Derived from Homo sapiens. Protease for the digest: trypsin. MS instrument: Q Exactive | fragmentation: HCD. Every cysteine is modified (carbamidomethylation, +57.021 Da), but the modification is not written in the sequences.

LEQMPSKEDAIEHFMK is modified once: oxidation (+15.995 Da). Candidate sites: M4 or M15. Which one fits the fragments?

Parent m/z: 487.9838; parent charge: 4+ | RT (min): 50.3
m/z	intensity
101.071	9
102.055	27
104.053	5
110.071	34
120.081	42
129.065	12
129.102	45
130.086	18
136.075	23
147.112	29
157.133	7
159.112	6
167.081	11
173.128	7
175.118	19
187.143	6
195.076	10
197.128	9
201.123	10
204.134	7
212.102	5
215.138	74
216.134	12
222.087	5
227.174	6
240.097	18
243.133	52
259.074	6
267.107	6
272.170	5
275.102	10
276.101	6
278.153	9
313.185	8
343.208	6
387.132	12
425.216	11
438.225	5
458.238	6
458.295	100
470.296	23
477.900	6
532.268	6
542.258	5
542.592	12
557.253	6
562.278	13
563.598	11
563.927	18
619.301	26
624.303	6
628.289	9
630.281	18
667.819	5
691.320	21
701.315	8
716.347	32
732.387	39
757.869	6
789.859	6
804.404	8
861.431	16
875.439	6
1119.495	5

Position of the modification: M4. Written out: LEQM(ox)PSKEDAIEHFMK. With the modification on M4 there is a fit to y4 at 562.278, y5 at 691.320 and y12 2+ at 716.347; with it on M15 there is not.

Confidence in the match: near certain
Peak annotations: [(101.071, "imm(Q)"), (102.055, "imm(E)"), (104.053, "imm(M)"), (110.071, "imm(H)"), (120.081, "imm(F)"), (129.102, "y1-H2O"), (130.086, "y1-NH3"), (147.112, "y1"), (215.138, "a2"), (243.133, "b2"), (278.153, "y2"), (313.185, "internal PSK"), (425.216, "y3"), (438.225, "y7 2+"), (477.900, "y12 3+"), (557.253, "internal PSKED"), (562.278, "y4"), (624.303, "y10 2+"), (628.289, "internal PSKEDA"), (667.819, "y11 2+"), (691.320, "y5"), (716.347, "y12 2+"), (757.869, "y13-CH4SO 2+"), (789.859, "y13 2+"), (804.404, "y6"), (875.439, "y7")]